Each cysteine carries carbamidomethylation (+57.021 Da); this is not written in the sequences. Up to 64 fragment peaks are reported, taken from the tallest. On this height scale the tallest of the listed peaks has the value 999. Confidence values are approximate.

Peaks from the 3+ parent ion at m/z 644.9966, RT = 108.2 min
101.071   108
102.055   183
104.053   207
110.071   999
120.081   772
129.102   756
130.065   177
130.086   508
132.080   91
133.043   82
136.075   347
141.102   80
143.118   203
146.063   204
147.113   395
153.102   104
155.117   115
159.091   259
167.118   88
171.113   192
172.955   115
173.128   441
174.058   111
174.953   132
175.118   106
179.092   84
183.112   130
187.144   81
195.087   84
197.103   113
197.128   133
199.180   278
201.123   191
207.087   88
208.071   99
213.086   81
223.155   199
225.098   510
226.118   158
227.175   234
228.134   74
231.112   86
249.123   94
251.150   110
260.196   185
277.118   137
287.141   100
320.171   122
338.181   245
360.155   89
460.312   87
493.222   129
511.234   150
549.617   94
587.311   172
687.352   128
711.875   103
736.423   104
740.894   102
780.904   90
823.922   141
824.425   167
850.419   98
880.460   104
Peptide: [+42.0106]-MISHINSEDKFETVLK
Chance of being right: 0.90
Mass error: +0.9 ppm
Bond coverage: 7 of 15
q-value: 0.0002
Source protein: Adenylosuccinate lyase (bma-adsl-1, A0A0I9N4H5)
Species: Brugia malayi
Precursor neutral mass: 1931.968 Da
Order taken from the database: S3-H4, I5-K10, F11-E12, T13-V14
Explained peaks: 110.07 (imm H), 120.08 (imm F), 129.10 (y1-H2O), 130.09 (y1-NH3), 147.11 (y1), 338.18 (int. ISH), 104.05 (imm M), 146.06 (a1), 260.20 (y2), 102.06 (imm E), 587.31 (y15+++), 824.43 (y14++ M+1), 511.23 (b4), 823.92 (y14++), 493.22 (b4-H2O), 320.17 (int. ISH-H2O), 174.06 (b1), 736.42 (y6), 880.46 (y15++), 711.88 (y12++), 287.14 (b2), 549.62 (y14+++), 460.31 (y4)

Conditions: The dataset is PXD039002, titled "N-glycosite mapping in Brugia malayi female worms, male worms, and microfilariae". Source species: Brugia malayi. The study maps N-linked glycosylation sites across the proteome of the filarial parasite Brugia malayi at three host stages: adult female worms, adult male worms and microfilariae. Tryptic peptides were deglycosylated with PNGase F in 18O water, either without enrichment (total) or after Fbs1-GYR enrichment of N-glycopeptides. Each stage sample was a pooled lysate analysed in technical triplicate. Conditions of this sample: material: microfilariae; time: microfilariae; treatment: PNGase F deglycosylation in 18O water; extract: total tryptic peptides (no enrichment). The proteins underwent trypsin digestion. Acquisition details: instrument Q Exactive, fragmentation HCD.